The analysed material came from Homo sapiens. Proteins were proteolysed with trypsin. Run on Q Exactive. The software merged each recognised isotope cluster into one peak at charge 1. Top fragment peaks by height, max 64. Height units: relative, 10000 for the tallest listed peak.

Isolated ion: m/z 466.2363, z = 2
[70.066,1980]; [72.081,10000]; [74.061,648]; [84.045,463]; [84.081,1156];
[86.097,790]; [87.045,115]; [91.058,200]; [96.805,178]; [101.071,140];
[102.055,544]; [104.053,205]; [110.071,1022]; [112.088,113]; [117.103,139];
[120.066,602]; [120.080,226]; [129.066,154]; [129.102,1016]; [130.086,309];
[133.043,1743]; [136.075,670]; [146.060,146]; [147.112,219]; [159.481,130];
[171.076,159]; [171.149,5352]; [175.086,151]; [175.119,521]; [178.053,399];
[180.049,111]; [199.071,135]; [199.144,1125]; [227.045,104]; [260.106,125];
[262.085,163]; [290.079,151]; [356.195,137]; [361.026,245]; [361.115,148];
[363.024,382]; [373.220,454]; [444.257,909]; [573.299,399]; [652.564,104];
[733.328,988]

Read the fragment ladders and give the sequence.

A precursor at m/z 466.2363 with charge 2+ means a neutral mass of 930.458 Da.

In the y series, reading runs from the C-terminus and begins at water plus a proton (19.018):
y1 175.119: +156.101 = R
y3 373.220: +198.101 = a gap that could be P + T
y4 444.257: +71.037 = A
y5 573.299: +129.042 = E
y6 733.328: +160.029 = C(+57.02)
Mass difference, last y ion to MH+: 198.14 = a mass that would fit V + V

That gives <gap 198.14>C[Carbamidomethyl]EA<gap 198.101>R; these steps do not settle the rest.

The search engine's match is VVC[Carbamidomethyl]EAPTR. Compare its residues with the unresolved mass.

- VV: calculated 198.137, observed 198.14
- PT: calculated 198.100, observed 198.101
Whole peptide: calculated 930.459 Da, measured 930.458.

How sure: near certain
Fragment assignments:
175.12,y1
373.22,y3
444.26,y4
573.30,y5
733.33,y6
199.14,b2
356.20,y3-NH3
171.15,a2
260.11,VC[Carbamidomethyl] internal
262.09,C[Carbamidomethyl]E-CO internal
290.08,C[Carbamidomethyl]E internal
361.12,C[Carbamidomethyl]EA internal
70.07,immonium P
72.08,immonium V
74.06,immonium T
84.05,immonium E-H2O
102.06,immonium E
112.09,immonium R-NH3
133.04,immonium C(cam)